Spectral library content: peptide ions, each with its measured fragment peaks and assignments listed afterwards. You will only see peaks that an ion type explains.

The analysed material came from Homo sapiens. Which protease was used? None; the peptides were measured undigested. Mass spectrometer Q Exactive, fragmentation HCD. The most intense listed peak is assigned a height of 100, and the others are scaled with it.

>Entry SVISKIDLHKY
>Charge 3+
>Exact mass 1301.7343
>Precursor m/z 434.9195
MZ|Rel. Int. (%)|Ion
136.075|18|Imm-Y
159.113|100|a2
173.128|5|internal IS-CO
187.108|16|b2
201.123|5|internal IS
216.134|12|internal SK
251.150|3|internal LH
266.161|5|internal HK
310.176|10|y2
442.302|3|internal ISKI
447.235|6|y3
458.765|9|y7++
479.262|3|internal IDLH
494.271|4|internal DLHK
502.281|22|y8++
558.824|23|y9++
560.319|5|y4
675.345|7|y5
788.429|15|y6
916.523|7|y7
1003.555|8|y8
Match confidence: 99%

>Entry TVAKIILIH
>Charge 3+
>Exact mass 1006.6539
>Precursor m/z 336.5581
MZ|Rel. Int. (%)|Ion
110.071|33|Imm-H
156.076|91|y1
173.128|100|a2
183.112|5|b2-H2O
201.123|13|b2
269.161|23|y2
313.224|8|internal AKI
340.260|13|internal IIL
368.758|15|y6++
382.244|19|y3
404.275|18|y7++
495.329|22|y4
608.412|32|y5
736.509|5|y6
Match confidence: 99%